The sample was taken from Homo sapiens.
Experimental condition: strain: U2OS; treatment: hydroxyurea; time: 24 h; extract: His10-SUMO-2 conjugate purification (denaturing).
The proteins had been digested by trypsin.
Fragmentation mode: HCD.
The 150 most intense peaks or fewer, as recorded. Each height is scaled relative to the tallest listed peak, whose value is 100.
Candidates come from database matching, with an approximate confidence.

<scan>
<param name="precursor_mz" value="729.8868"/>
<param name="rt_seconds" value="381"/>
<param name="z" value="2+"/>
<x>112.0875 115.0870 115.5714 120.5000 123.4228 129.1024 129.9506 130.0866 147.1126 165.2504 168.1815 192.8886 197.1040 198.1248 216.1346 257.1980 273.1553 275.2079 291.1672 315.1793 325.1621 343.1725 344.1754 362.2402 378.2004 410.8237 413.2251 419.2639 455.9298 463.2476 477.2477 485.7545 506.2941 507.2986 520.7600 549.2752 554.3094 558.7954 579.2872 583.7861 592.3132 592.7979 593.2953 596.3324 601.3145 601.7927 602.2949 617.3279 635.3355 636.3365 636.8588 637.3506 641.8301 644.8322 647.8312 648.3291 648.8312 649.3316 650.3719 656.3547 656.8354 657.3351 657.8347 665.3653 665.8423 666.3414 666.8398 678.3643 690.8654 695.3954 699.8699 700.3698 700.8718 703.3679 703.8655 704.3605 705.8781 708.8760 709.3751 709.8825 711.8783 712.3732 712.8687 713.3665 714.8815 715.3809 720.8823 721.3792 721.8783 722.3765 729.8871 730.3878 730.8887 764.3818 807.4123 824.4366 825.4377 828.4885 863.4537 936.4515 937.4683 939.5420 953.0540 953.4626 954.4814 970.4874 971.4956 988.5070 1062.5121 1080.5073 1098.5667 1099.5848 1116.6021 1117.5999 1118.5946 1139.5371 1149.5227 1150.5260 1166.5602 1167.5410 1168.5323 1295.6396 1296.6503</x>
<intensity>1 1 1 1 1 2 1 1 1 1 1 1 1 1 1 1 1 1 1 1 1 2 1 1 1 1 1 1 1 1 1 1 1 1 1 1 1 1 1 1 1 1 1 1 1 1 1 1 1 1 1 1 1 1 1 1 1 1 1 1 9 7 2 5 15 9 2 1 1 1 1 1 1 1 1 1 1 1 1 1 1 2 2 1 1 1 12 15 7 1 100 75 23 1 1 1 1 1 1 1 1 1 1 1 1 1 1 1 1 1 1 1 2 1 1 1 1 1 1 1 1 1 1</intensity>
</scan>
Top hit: EGRPRVEESGSKK (99%)
PTMs: none
Chemical formula: C59H103N21O22
Cleavages seen: 11 of 12
Measured neutral mass: 1457.759 Da
Peaks accounted for:
112.0875: immonium R-NH3
129.1024: y1-H2O
130.0866: y1-NH3
147.1126: y1
198.1248: SK-H2O internal
216.1346: SK internal
257.1980: y2-H2O
273.1553: GSK internal
275.2079: y2
315.1793: a3
325.1621: b3-H2O
343.1725: b3
344.1754: b3 M+1
362.2402: y3
419.2639: y4
477.2477: b8^2
506.2941: y5
507.2986: y5 M+1
520.7600: b9^2
549.2752: b10^2
583.7861: b11-H2O^2
596.3324: b5
617.3279: y6-H2O
635.3355: y6
636.3365: y6 M+1
636.8588: y11^2
647.8312: b12-H2O^2
648.3291: b12-H2O^2 M+1
648.8312: b12-H2O^2 M+2
649.3316: b12-H2O^2 M+3
656.3547: y12-H2O^2
656.8354: b12^2
657.3351: b12^2 M+1
657.8347: b12^2 M+2
665.3653: y12^2
678.3643: b6-NH3
695.3954: b6
720.8823: precursor-H2O^2
721.3792: precursor-NH3^2
721.8783: precursor-NH3^2 M+1
722.3765: precursor-NH3^2 M+2
729.8871: precursor^2
730.3878: precursor^2 M+1
730.8887: precursor^2 M+2
764.3818: y7
807.4123: b7-NH3
824.4366: b7
825.4377: b7 M+1
863.4537: y8
936.4515: b8-NH3
1080.5073: b10-NH3
1099.5848: y10-NH3
1116.6021: y10
1117.5999: y10 M+1
1118.5946: y10 M+2
1166.5602: b11-H2O
1167.5410: b11-NH3
1295.6396: b12-NH3
1296.6503: b12-NH3 M+1